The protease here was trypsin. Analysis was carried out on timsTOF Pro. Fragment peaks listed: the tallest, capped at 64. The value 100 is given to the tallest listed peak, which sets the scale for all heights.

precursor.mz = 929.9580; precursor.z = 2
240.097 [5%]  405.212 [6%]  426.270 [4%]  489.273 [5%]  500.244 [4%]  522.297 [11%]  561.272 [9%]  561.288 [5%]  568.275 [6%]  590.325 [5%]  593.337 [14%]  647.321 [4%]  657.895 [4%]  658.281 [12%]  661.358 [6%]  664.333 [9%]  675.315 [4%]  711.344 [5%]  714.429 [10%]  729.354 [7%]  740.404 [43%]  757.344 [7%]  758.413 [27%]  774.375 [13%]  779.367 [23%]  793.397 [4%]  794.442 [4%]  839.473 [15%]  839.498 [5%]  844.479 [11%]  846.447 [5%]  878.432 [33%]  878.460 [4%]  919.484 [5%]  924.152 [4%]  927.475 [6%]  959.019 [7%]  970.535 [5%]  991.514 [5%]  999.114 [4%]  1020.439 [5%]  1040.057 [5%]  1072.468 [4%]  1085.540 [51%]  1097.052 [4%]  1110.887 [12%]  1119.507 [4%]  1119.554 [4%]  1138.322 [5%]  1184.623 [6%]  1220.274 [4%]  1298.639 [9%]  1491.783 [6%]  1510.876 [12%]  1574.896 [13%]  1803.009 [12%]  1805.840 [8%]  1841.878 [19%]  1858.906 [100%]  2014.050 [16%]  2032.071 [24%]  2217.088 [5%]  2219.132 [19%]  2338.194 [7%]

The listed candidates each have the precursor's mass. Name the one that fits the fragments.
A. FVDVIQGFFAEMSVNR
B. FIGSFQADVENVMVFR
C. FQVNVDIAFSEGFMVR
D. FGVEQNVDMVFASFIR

D; FGVEQNVDMVFASFIR. Compare the matched b and y ions: 0 for A, 1 for B, 0 for C and 12 for D.

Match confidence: confident, 99%
Explained peaks: int(VFAS) (405.212); y4 (522.297); b5 (561.272); y5 (593.337); b6-NH3 (658.281); b6 (675.315); y6 (740.404); b7-NH3 (757.344); b7 (774.375); y7 (839.473); b9 (1020.439); y9 (1085.540); b10 (1119.507); y10 (1184.623); y11 (1298.639); prec (1858.906)